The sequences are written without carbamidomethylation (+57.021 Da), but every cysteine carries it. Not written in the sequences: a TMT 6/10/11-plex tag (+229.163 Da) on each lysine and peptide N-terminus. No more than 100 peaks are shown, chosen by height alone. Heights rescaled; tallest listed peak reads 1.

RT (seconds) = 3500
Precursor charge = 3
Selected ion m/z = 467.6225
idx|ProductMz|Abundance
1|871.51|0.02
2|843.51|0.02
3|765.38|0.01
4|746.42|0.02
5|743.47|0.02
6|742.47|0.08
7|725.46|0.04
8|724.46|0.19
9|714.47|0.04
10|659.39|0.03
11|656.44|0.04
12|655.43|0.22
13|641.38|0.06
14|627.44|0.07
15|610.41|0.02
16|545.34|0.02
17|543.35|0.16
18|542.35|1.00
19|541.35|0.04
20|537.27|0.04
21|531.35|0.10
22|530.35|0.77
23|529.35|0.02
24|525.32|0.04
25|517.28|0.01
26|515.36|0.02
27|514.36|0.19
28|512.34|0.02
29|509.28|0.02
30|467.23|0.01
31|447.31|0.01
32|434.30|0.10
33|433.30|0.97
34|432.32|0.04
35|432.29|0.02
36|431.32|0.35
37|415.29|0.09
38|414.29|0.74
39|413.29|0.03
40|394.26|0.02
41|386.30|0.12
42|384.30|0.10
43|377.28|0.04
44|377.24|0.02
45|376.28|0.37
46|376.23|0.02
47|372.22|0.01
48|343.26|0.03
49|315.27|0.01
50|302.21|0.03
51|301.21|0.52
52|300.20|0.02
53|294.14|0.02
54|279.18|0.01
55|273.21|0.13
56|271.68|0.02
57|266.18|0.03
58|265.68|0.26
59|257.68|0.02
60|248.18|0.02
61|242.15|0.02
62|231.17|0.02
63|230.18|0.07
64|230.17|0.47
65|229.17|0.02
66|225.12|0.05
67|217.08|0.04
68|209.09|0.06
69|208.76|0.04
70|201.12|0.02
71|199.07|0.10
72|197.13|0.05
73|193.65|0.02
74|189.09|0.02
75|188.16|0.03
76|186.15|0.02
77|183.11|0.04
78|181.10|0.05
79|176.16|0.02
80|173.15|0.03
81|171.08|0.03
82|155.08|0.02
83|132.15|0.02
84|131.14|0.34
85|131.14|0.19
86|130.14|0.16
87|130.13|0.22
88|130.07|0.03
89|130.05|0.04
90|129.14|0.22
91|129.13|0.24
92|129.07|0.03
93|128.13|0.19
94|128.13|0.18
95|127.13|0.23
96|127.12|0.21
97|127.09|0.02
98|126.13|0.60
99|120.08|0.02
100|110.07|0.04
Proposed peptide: ALQLSEPGK [99%]
Modifications: only the fixed ones | Calculated mass: 1399.8441 Da | Explained intensity: 86% | Bond coverage: 8 of 8 | Residues the ladder does not order: none
Interpreted peaks: 376.28 (y1+), 433.30 (y2+), 530.35 (y3+), 265.68 (y3++), 659.39 (y4+), 746.42 (y5+), 301.21 (b1+), 414.29 (b2+), 542.35 (b3+), 655.43 (b4+), 742.47 (b5+), 871.51 (b6+), 512.34 (y3-H2O+), 641.38 (y4-H2O+), 525.32 (b3-NH3+), 724.46 (b5-H2O+), 273.21 (a1+), 386.30 (a2+), 514.36 (a3+), 627.44 (a4+), 714.47 (a5+), 843.51 (a6+), 127.09 (internal-PG-CO), 155.08 (internal-PG), 183.11 (internal-LS-H2O), 189.09 (internal-SE-CO), 199.07 (internal-SE-H2O), 201.12 (internal-LS), 217.08 (internal-SE), 242.15 (internal-LQ), 230.17 (intact tag), 126.13 (reporter), 127.12 (reporter), 127.13 (reporter), 128.13 (reporter), 128.13 (reporter), 129.13 (reporter), 129.14 (reporter), 130.13 (reporter), 130.14 (reporter), 131.14 (reporter), 131.14 (reporter), 132.15 (reporter isotope), 231.17 (intact tag isotope), 266.18 (y3++ isotope), 302.21 (b1+ isotope), 377.28 (y1+ isotope), 415.29 (b2+ isotope), 434.30 (y2+ isotope), 515.36 (a3+ isotope), 531.35 (y3+ isotope), 543.35 (b3+ isotope), 656.44 (b4+ isotope), 725.46 (b5-H2O+ isotope), 743.47 (b5+ isotope)

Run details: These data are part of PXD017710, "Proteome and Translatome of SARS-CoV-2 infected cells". The sample was taken from Homo sapiens. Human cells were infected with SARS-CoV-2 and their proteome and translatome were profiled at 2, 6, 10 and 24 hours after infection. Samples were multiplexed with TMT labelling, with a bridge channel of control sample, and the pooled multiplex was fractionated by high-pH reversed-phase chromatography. Recorded for this sample: run type: fraction series; material: cells; fraction: 5. The proteins were cleaved with trypsin. The measurements used Q Exactive HF as the mass spectrometer and HCD for fragmentation.